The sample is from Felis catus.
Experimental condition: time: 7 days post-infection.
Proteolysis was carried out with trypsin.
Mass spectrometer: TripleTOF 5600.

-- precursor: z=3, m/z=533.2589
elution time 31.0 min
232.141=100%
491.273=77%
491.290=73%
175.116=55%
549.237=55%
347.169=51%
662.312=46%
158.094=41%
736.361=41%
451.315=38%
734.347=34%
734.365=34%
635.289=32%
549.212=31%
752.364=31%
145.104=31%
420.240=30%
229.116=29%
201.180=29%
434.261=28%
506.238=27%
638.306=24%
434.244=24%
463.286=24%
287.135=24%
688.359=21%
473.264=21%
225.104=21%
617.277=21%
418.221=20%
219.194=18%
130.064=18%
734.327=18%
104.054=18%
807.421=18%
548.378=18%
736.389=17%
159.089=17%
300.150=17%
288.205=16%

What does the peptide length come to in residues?
Residues: 12.

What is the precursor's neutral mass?
By the relation M = (m/z − 1.00728) × 3, M is 1596.755 Da.

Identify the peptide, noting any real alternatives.
[+304.2054]-WMGGAELSDDGR, 0.99

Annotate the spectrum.
175.12 y1, 232.14 y2, 347.17 y3, 662.31 y6, 491.29 b1, 736.39 b4, 807.42 b5, 158.09 y1-NH3, 104.05 imm(M), 159.09 imm(W)

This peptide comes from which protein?
Prolyl endopeptidase (PREP, A0ABI7VX42), residues 255 to 266.

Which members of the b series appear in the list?
b1, b4 and b5.

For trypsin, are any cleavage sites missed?
No site was missed.

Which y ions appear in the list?
y1, y2, y3 and y6.